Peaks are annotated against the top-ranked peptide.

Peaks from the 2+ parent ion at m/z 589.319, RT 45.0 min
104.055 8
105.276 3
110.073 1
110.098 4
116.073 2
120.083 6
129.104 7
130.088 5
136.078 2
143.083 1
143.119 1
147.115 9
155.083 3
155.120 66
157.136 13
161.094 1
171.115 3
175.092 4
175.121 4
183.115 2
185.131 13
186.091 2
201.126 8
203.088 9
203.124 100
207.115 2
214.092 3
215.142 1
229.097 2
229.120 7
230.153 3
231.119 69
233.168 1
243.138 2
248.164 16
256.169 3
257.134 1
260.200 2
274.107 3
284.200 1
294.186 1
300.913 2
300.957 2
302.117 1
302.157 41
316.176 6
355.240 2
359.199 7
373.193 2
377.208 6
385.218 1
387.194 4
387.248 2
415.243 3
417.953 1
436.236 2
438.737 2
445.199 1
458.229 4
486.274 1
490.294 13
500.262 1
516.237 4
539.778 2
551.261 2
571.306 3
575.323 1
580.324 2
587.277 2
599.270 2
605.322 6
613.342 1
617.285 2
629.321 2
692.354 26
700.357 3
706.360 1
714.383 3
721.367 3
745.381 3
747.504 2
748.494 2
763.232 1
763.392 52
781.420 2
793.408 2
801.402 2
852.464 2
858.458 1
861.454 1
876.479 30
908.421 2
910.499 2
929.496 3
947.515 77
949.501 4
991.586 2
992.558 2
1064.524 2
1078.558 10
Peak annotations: 104.055: imm M, 129.104: y1-H2O, 130.088: y1-NH3, 147.115: y1, 157.136: internal-AL-CO, 175.092: internal-MA-CO, 185.131: internal-AL, 201.126: internal-DL-CO, 203.088: internal-MA, 203.124: a2, 215.142: internal-LE-CO, 229.120: internal-DL, 230.153: y2-H2O, 231.119: b2, 243.138: internal-LE, 248.164: y2, 256.169: internal-ALA, 274.107: internal-ASD, 302.157: b3, 359.199: y3-H2O, 373.193: y7-H2O(2+), 377.208: y3, 387.194: internal-LASD, 387.248: a4, 415.243: b4, 445.199: internal-SDLE, 490.294: y4, 539.778: y10(2+), 605.322: y5, 692.354: y6, 745.381: y7-H2O, 763.392: y7, 876.479: y8, 947.515: y9, 1078.558: y10
Best candidate: VMALASDLETK
Confidence in the match: 99%
Other possibilities: nothing close
PTMs: none
Calculated mass: 1176.6060 Da
Bond coverage: 10 of 10
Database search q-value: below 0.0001

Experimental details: Recorded for this sample: material: bacterial cells; medium: meat simulation medium; time: exponential growth phase. Digestion of the proteins employed trypsin. Acquisition details: instrument Q Exactive HF-X, fragmentation HCD.